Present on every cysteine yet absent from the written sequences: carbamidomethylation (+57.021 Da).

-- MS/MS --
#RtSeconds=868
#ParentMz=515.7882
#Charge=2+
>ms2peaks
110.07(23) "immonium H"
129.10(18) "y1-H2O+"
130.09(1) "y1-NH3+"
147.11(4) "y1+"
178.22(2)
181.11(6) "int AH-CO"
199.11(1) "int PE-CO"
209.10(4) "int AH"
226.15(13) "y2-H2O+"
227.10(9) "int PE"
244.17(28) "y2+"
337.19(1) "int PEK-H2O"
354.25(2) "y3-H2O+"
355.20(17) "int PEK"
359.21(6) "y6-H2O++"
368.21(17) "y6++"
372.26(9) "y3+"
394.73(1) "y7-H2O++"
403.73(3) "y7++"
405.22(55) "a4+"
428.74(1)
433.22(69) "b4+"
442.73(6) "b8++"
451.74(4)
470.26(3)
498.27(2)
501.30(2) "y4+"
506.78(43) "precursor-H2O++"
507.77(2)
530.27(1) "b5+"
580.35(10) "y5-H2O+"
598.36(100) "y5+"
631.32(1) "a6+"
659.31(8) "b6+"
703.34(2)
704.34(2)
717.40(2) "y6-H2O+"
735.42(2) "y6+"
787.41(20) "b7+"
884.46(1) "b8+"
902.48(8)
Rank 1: (pyro)-QLAHPEKPK [99%]
Mods: cyclisation to pyroglutamate on the N-terminus; Bonds covered: 7 of 8; Residues whose order the peaks leave open: Q1-L2

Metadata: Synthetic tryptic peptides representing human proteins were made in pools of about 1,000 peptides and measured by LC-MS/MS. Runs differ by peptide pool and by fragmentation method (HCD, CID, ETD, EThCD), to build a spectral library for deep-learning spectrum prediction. Synthetic tryptic peptide pools, 1 h LC gradient, Orbitrap Fusion Lumos, DDA with HCD, ion trap CID, ETD fragmentation methods. The sample: run type: standard; material: synthetic tryptic peptide pool. Fragmentation = HCD. Source: synthetic peptides.